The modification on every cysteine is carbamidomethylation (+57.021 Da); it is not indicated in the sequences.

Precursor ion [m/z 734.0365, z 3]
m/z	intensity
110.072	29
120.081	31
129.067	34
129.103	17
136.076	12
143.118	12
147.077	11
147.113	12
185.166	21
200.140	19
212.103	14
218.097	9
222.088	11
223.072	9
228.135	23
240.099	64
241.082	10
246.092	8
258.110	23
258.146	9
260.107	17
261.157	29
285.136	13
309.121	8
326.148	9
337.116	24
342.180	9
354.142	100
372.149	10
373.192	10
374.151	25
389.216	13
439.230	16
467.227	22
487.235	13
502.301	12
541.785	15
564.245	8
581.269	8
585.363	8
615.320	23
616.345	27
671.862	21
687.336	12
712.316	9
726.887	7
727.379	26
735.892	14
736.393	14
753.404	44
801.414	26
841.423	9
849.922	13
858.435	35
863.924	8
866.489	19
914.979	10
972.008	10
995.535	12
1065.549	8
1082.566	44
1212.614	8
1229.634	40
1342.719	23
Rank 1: EQNLNMQLFSEIHNLQNK [0.99]
PTMs: none | Formula: C94H150N28O31S | Theoretical neutral mass: 2199.0743 Da | Mass error: +6.1 ppm | Explained intensity: 79% | From protein: CDK5 regulatory subunit-associated protein 2 (CDK5RAP2, Q96SN8) | Position in protein: 1216-1233 | Protein's organism: Homo sapiens | Observed mass: 2199.088 Da | Stretches of unproven order: E1-Q2
Peaks accounted for: {"147.113": "y1", "261.157": "y2", "389.216": "y3", "502.301": "y4", "616.345": "y5", "753.404": "y6", "866.489": "y7", "995.535": "y8", "1082.566": "y9", "541.785": "y9^2", "1229.634": "y10", "615.320": "y10^2", "1342.719": "y11", "671.862": "y11^2", "735.892": "y12^2", "801.414": "y13^2", "858.435": "y14^2", "914.979": "y15^2", "972.008": "y16^2", "258.110": "b2", "372.149": "b3", "129.103": "y1-H2O", "1212.614": "y10-NH3", "726.887": "y12-H2O^2", "727.379": "y12-NH3^2", "849.922": "y14-NH3^2", "240.099": "b2-H2O", "241.082": "b2-NH3", "354.142": "b3-H2O", "467.227": "b4-H2O", "581.269": "b5-H2O", "712.316": "b6-H2O", "200.140": "internal NL-CO", "218.097": "internal NM-CO", "228.135": "internal NL", "246.092": "internal NM", "260.107": "internal MQ", "342.180": "internal NLN", "373.192": "internal MQL", "374.151": "internal NMQ", "487.235": "internal LNMQ", "110.072": "immonium H", "120.081": "immonium F", "736.393": "y12^2 M+1"}

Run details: The sample was sourced from Homo sapiens. The peptides result from digestion with trypsin. Fragmented using HCD.